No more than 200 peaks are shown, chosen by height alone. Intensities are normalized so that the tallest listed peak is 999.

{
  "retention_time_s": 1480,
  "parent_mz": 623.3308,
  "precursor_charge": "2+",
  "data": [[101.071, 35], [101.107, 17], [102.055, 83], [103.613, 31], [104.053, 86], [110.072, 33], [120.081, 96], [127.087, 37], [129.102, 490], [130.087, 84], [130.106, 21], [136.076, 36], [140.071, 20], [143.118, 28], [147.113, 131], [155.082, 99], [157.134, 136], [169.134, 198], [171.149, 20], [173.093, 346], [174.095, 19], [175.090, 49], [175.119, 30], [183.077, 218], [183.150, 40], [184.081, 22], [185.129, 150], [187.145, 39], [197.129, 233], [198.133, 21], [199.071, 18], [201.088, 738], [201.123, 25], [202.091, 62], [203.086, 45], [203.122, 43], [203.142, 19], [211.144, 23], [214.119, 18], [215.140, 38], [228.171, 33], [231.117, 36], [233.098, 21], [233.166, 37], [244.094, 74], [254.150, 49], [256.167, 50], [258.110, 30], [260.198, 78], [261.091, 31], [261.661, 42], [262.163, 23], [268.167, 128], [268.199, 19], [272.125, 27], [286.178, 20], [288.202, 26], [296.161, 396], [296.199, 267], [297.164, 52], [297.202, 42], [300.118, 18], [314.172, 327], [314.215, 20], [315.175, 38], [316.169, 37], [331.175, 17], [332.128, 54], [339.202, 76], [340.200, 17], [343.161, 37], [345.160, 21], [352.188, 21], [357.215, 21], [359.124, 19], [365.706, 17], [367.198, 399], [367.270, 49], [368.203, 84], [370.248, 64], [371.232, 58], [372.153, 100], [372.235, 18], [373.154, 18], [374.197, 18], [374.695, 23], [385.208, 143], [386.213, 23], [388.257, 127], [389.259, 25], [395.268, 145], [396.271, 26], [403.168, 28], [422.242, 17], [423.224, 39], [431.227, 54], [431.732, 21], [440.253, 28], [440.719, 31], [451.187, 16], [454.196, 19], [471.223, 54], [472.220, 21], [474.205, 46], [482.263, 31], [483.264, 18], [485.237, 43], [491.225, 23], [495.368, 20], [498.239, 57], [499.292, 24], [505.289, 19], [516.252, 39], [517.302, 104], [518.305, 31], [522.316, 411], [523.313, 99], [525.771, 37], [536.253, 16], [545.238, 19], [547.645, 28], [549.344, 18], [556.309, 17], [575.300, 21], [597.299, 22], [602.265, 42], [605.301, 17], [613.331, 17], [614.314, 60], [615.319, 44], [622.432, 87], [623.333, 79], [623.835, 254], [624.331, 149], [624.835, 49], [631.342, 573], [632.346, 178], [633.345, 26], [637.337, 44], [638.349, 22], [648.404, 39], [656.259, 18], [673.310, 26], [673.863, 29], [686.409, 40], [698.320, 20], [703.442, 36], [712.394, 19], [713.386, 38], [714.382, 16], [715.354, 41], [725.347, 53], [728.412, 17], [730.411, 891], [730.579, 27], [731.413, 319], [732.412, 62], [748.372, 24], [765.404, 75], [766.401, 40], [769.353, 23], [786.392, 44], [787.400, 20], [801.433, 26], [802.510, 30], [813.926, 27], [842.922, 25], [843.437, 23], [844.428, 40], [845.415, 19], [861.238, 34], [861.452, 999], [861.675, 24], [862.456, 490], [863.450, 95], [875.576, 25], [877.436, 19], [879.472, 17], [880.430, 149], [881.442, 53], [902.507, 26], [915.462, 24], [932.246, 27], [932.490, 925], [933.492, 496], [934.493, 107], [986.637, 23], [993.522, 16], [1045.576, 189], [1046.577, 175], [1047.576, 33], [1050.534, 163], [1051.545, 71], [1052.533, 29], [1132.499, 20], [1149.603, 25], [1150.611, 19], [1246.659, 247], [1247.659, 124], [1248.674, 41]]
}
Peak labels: 147.113 [y(1)] | 260.198 [y(2)] | 388.257 [y(3)] | 517.302 [y(4)] | 631.342 [y(5)] | 730.411 [y(6)] | 365.706 [y(6) 2+] | 861.452 [y(7)] | 431.227 [y(7) 2+] | 932.490 [y(8)] | 1045.576 [y(9)] | 201.088 [b(2)] | 314.172 [b(3)] | 385.208 [b(4)] | 516.252 [b(5)] | 129.102 [y(1)-H2O] | 130.087 [y(1)-NH3] | 370.248 [y(3)-H2O] | 371.232 [y(3)-NH3] | 499.292 [y(4)-H2O] | 613.331 [y(5)-H2O] | 712.394 [y(6)-H2O] | 713.386 [y(6)-NH3] | 843.437 [y(7)-H2O] | 844.428 [y(7)-NH3] | 915.462 [y(8)-NH3] | 183.077 [b(2)-H2O] | 296.161 [b(3)-H2O] | 367.198 [b(4)-H2O] | 498.239 [b(5)-H2O] | 102.055 [a(1)] | 173.093 [a(2)] | 286.178 [a(3)] | 357.215 [a(4)] | 623.333 [p 2+] | 157.134 [internal AL-CO] | 175.090 [internal AM-CO] | 185.129 [internal AL] | 203.086 [internal AM] | 203.122 [internal MV-CO] | 214.119 [internal VN] | 231.117 [internal MV] | 244.094 [internal NE] | 256.167 [internal ALA] | 258.110 [internal EQ] | 316.169 [internal LAM] | 343.161 [internal VNE] | 345.160 [internal MVN] | 372.153 [internal NEQ] | 471.223 [internal VNEQ] | 474.205 [internal MVNE] | 485.237 [internal NEQL] | 101.071 [Q immonium] | 101.107 [K immonium] | 104.053 [M immonium] | 130.106 [y(1)-H2O M+1] | 174.095 [a(2) M+1] | 184.081 [b(2)-H2O M+1] | 202.091 [b(2) M+1] | 297.164 [b(3)-H2O M+1] | 315.175 [b(3) M+1] | 368.203 [b(4)-H2O M+1] | 372.235 [y(3)-NH3 M+1] | 373.154 [internal NEQ M+1] | 386.213 [b(4) M+1] | 389.259 [y(3) M+1] | 431.732 [y(7) 2+ M+1] | 518.305 [y(4) M+1] | 632.346 [y(5) M+1] | 633.345 [y(5) M+2] | 731.413 [y(6) M+1] | 732.412 [y(6) M+2] | 862.456 [y(7) M+1] | 933.492 [y(8) M+1] | 934.493 [y(8) M+2] | 1046.577 [y(9) M+1] | 1047.576 [y(9) M+2]
Peptide: EALAMVNEQLK - high
Precursor mass error: +2.9 ppm | Backbone bonds with an ion: 9 of 10 | Source protein: H(2)/formate:CoB-CoM heterodisulfide,ferredoxin reductase subunit B2 (hdrB2, Q6LYD8) | Protein positions: 97-107 | Species: Methanococcus maripaludis | Order taken from the database: E1-A2
Likely co-fragmented peptide: KVPVVVPVGIDQDPHIR [z=3] - 175.119 [y(1)] | 228.171 [b(2)] | 288.202 [y(2)] | 522.316 [y(4)] | 622.432 [b(6)] | 765.404 [y(6)] | 875.576 [b(9)] | 880.430 [y(7)] | 1050.534 [y(9)] | 1149.603 [y(10)] | 1246.659 [y(11)]

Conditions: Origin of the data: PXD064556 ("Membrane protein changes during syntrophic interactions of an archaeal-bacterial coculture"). The study covers Nitratidesulfovibrio vulgaris str. Hildenborough and Methanococcus maripaludis S2. The sample: treatment: monoculture; material: whole cells; medium: CCMA medium, anaerobic, 37 °C; time: stationary phase. The proteins underwent trypsin digestion. The spectra come from Orbitrap Exploris 480, and fragmentation was by HCD.